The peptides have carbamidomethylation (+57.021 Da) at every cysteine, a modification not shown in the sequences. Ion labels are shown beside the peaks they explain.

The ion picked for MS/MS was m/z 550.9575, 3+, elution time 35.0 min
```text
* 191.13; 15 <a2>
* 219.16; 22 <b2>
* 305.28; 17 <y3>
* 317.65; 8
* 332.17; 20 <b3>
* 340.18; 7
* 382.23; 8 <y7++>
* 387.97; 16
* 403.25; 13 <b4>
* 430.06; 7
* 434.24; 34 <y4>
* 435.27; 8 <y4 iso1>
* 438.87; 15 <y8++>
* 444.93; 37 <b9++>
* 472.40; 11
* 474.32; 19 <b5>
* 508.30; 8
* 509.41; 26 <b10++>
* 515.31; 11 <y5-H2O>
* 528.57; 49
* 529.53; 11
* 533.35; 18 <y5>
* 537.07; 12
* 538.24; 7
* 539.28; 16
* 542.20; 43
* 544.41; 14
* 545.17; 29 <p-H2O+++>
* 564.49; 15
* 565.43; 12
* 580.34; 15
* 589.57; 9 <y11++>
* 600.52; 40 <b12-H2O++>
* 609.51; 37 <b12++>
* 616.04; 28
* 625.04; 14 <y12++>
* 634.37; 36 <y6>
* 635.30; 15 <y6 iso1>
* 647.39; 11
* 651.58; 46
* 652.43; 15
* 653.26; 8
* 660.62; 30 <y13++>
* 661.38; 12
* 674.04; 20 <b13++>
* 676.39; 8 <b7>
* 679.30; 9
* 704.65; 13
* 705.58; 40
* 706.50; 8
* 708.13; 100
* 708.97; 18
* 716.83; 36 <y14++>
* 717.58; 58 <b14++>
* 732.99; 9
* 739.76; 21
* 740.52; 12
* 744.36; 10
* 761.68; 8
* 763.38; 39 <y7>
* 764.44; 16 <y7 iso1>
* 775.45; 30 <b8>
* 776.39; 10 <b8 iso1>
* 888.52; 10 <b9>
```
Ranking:
  AFLAASDVLETVESAK (prob. 99%)
Mods: none
Formula: C73H119N17O26
Calculated mass: 1649.8512 Da
Bond coverage: 12 of 15
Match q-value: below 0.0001
Observed mass: 1649.851 Da

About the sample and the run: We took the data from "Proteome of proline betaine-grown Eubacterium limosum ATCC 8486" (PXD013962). The sample was sourced from Eubacterium limosum. Anaerobic cultures harvested at OD600 0.45; cryogrinding, RIPA and urea/thiourea lysis, TCA precipitation, trypsin digestion; 2D LC (high-pH C18, 8 fractions, then low-pH C18) on Orbitrap Fusion with CID/ETD ion-trap MS2. Sample conditions: strain: ATCC 8486; material: cells; medium: defined medium with 50 mM proline betaine; treatment: growth substrate proline betaine. The protein sample was treated with trypsin for digestion. Data acquired on Orbitrap Fusion. Expect fragment mass errors of up to 0.5 m/z.